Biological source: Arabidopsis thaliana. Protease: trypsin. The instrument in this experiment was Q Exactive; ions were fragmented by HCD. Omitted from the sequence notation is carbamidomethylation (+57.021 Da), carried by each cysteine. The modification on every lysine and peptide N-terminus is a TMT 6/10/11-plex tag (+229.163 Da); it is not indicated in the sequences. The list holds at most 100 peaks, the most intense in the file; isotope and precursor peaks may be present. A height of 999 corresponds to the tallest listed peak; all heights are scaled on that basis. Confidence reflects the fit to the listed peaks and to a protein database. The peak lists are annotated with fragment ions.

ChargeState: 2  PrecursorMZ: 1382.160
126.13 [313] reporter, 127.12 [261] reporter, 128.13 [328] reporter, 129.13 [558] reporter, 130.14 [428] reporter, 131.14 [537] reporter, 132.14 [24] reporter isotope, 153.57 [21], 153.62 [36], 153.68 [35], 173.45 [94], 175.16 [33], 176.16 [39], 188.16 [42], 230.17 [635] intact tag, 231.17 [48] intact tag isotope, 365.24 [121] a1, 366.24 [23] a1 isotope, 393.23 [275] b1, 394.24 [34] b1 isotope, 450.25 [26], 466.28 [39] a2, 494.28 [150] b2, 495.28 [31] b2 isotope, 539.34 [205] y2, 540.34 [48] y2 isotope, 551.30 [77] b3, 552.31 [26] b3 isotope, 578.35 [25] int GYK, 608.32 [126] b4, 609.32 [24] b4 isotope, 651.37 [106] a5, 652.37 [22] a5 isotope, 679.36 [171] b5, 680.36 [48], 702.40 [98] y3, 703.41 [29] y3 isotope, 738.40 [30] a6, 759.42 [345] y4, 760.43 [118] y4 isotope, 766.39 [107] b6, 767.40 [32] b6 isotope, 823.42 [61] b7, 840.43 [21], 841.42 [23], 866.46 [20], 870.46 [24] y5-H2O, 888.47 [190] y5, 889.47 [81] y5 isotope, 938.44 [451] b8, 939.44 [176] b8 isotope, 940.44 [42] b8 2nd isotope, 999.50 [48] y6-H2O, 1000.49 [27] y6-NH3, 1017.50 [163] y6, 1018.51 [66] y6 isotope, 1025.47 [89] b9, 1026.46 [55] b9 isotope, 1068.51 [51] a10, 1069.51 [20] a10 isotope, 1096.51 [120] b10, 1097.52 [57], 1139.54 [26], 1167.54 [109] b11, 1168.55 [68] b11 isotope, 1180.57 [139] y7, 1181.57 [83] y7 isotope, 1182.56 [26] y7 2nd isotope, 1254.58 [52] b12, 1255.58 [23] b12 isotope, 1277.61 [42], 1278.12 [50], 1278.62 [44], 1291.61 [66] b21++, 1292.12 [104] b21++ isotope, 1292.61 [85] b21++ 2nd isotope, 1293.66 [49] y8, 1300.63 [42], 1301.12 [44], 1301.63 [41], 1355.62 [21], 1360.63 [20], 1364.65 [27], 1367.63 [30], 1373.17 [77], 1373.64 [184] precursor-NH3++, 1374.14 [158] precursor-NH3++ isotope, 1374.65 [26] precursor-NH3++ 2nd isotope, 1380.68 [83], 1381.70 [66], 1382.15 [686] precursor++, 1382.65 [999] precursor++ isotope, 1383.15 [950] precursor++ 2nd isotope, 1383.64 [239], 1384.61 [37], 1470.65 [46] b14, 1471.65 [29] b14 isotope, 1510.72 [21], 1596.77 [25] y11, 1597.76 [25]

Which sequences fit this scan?
YTGGASGDSAASESLYEEGYKY (0.99)

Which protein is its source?
Fructose-bisphosphate aldolase 5, cytosolic (FBA5, O65581), residues 337 to 358.

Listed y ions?
y2, y3, y4, y5, y6, y7, y8 and y11.

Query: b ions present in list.
b1, b2, b3, b4, b5, b6, b7, b8, b9, b10, b11, b12, b14 and b21.